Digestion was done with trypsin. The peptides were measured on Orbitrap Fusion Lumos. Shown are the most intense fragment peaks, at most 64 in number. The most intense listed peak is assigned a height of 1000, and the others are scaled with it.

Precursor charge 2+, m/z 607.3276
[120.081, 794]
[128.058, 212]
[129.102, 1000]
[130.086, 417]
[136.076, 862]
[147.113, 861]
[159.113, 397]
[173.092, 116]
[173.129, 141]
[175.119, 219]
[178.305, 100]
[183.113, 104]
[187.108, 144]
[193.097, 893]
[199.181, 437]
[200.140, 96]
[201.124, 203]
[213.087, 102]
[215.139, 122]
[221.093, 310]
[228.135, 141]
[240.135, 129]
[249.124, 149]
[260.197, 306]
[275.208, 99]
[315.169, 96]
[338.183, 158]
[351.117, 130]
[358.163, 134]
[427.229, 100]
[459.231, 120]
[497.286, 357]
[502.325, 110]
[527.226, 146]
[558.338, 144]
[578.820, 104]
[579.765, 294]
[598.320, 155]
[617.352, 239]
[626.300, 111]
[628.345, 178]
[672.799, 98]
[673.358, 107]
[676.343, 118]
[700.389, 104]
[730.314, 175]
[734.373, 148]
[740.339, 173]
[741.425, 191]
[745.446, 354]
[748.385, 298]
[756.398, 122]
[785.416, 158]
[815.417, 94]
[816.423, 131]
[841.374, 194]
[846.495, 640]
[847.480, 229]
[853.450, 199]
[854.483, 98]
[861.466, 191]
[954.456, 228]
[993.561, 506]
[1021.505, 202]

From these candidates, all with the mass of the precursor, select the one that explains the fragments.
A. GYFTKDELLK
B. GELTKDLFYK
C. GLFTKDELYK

Answer: A

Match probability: 99%
Assigned peaks: 120.081 [immonium F] | 129.102 [y1-H2O] | 130.086 [y1-NH3] | 136.076 [immonium Y] | 147.113 [y1] | 193.097 [a2] | 221.093 [b2] | 249.124 [internal-FT] | 260.197 [y2] | 358.163 [internal-DEL] | 497.286 [y8++] | 502.325 [y4] | 578.820 [y9++] | 598.320 [prec-H2O++] | 617.352 [y5] | 745.446 [y6] | 841.374 [b7] | 846.495 [y7] | 954.456 [b8] | 993.561 [y8]